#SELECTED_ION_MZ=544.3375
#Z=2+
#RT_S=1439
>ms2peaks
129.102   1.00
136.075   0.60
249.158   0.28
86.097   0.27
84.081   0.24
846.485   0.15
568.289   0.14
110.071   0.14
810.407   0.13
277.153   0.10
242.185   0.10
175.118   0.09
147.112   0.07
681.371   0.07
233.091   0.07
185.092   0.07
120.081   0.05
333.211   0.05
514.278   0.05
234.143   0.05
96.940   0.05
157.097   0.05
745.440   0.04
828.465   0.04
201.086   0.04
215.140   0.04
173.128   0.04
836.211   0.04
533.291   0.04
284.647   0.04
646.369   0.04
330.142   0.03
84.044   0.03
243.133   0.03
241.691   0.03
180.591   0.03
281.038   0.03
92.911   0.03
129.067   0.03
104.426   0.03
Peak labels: y1 at 147.11 | y2 at 234.14 | y3 at 333.21 | y5 at 533.29 | y6 at 646.37 | y7 at 745.44 | y8 at 846.49 | b2 at 242.19 | y1-H2O at 129.10 | imm E-H2O at 84.04 | imm K-NH3 at 84.08 | imm L/I at 86.10
Proposed peptide: IKTVIAEVSK
Assignment confidence: 99%
Alternative assignments: none
Chemical formula: C49H90N12O15; Monoisotopic mass: 1086.6649 Da; Precursor error: -4.1 ppm; Cleavages seen: 7 of 9; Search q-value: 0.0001; Protein match: Large ribosomal subunit protein uL29 (rpmC, A0A0K2GAK8); Protein positions: 55-64; Neutral mass: 1086.660 Da; Stretches of unproven order: I1-K2, A6-E7

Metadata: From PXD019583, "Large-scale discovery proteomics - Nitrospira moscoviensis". Taxon: Nitrospira moscoviensis. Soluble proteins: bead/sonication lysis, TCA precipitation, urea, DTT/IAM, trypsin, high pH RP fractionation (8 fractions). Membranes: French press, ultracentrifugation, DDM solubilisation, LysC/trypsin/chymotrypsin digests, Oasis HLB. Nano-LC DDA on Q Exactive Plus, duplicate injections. Sample details: run type: fraction series; strain: M-1; genome: NZ_CP011801.1; material: cells; medium: NOB mineral salts medium with nitrite; setting: membrane bioreactor, steady state; extract: soluble protein fraction, high pH reversed-phase fractionated; fraction: high pH fraction 4. The proteins had been digested by trypsin.